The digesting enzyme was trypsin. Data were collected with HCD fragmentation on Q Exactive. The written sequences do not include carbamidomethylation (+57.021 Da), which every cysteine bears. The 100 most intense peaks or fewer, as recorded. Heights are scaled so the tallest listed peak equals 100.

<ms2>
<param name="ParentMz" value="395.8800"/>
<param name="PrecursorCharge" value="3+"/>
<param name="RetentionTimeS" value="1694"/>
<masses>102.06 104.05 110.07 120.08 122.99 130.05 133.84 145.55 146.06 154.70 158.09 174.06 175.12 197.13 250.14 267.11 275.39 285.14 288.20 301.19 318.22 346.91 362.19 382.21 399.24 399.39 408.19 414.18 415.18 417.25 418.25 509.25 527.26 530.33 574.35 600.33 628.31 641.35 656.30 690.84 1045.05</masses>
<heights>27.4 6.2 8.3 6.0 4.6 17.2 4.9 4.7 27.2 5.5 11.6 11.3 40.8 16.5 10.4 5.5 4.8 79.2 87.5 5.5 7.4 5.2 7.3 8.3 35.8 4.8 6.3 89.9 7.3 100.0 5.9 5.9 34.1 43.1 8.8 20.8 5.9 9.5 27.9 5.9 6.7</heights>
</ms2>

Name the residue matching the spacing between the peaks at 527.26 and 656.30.
Gap: 129.04 | Match: glutamate (E) | Residue mass: 129.04

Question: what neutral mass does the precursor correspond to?
Applying (m/z − 1.00728) × 3 yields 1184.618 Da.

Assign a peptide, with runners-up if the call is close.
FHELEIELR
Assignment confidence: firm, 99%

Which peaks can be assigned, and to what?
102.06 -> imm. E, 110.07 -> imm. H, 120.08 -> imm. F, 158.09 -> y1-NH3, 175.12 -> y1, 267.11 -> int HE, 285.14 -> b2, 288.20 -> y2, 399.24 -> y3-H2O, 414.18 -> b3, 415.18 -> b3+i, 417.25 -> y3, 418.25 -> y3+i, 509.25 -> b4-H2O, 527.26 -> b4, 530.33 -> y4, 628.31 -> a5, 656.30 -> b5

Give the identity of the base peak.
m/z 417.25: y3, the last 3 residues (ELR), charge 1+.

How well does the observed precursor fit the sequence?
The m/z should be 395.8803 in theory, so the error is -0.7 ppm.